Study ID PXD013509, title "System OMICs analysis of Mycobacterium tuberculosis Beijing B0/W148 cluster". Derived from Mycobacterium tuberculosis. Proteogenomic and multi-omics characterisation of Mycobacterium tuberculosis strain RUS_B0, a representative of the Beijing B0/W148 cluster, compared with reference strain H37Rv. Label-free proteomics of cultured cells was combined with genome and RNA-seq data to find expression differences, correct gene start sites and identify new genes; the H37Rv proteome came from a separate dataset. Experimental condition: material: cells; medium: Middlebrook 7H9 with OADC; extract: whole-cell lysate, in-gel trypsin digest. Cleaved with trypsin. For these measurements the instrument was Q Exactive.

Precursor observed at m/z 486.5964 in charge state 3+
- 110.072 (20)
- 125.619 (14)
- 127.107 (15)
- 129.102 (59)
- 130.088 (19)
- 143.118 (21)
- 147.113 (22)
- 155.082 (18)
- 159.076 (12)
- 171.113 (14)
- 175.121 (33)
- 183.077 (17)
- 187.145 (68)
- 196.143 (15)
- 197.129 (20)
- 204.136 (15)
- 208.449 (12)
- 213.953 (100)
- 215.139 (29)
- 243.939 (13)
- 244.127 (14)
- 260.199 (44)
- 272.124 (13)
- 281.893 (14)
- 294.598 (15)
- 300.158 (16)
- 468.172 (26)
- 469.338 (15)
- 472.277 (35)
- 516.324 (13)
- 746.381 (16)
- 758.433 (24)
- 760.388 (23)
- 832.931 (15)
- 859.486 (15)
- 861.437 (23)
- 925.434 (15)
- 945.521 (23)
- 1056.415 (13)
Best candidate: EAVDAILHHPDIK - secure
Modifications: none
Calculated monoisotopic mass: 1456.7674 Da
Precursor mass error: -0.0 ppm
Cleavages seen: 6 of 12
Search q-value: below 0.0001
Neutral mass: 1456.767 Da
Peak annotations: 129.102 y1-H2O; 260.199 y2; 472.277 y4; 147.113 y1; 110.072 imm. H; 130.088 y1-NH3; 183.077 b2-H2O; 300.158 b3; 746.381 y6; 859.486 y7